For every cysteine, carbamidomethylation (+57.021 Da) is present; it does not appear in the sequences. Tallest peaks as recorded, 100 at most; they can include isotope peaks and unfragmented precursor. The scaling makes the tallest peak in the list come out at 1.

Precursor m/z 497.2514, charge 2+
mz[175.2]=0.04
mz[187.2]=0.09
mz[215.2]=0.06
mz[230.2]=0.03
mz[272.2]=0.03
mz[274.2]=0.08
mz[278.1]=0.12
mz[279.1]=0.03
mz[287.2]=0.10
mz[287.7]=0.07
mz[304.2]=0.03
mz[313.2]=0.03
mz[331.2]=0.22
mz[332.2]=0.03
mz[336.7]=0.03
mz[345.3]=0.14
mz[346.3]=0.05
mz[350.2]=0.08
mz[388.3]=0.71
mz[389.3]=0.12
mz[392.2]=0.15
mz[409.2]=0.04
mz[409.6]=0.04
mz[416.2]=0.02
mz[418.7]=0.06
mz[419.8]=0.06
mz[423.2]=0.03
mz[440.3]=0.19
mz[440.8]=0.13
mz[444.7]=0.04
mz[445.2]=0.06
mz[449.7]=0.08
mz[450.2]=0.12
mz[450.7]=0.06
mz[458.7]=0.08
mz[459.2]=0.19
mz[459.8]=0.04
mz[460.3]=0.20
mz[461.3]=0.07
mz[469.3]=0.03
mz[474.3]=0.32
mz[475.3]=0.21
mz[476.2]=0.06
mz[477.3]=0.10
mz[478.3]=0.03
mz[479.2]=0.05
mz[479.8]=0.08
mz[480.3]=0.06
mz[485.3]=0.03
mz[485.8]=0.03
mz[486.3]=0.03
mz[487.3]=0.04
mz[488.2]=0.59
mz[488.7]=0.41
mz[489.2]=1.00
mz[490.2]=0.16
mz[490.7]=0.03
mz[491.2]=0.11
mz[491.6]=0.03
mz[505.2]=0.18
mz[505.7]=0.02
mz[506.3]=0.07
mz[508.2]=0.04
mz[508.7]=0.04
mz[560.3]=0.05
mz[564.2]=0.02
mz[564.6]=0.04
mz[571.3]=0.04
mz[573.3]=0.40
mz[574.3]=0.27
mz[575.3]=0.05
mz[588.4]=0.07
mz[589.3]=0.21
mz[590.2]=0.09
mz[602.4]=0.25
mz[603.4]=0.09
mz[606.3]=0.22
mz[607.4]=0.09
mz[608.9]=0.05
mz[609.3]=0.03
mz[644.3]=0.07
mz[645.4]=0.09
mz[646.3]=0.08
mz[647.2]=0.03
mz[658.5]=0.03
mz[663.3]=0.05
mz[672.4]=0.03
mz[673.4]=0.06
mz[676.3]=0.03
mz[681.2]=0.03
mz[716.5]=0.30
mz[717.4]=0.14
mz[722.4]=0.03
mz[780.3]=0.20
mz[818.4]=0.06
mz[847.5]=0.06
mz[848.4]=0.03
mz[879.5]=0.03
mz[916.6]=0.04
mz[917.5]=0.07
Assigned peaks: 331.2 y3, 388.3 y4, 489.2 y5, 602.4 y6, 716.5 y7, 879.5 y8, 440.3 y8 2+, 278.1 b3, 392.2 b4, 505.2 b5, 606.3 b6, 663.3 b7, 847.5 b9, 487.3 b5-H2O, 588.4 b6-H2O, 589.3 b6-NH3, 645.4 b7-H2O, 477.3 a5, 488.2 parent-H2O 2+, 389.3 y4 iso1, 490.2 y5 iso1, 590.2 b6-NH3 iso1, 603.4 y6 iso1, 607.4 b6 iso1, 717.4 y7 iso1, 848.4 b9 iso1
Potential peptides:
1. GGYNLTGPSK - very high
Mods: none
Chemical formula: C43H68N12O15
Theoretical neutral mass: 992.4927 Da
Precursor mass error: -4.5 ppm
Bond coverage: 7 of 9
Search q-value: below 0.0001
From protein: Coronin (AB1Y20_001373, A0AB34KBU8)
Position in protein: 96-105
Species: Prymnesium parvum
Measured neutral mass: 992.488 Da
Order not shown by the fragments: P8-S9

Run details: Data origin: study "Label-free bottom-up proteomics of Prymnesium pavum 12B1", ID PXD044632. The sample analysed here came from Prymnesium parvum. Conditions of this sample: strain: 12B1; material: lyophilized cell pellet; extract: tryptic peptides (urea/SDS lysate). Protease for the digest: trypsin. Fragmentation was carried out by CID, with Orbitrap Fusion as the instrument. Expect fragment mass errors of up to 0.5 m/z.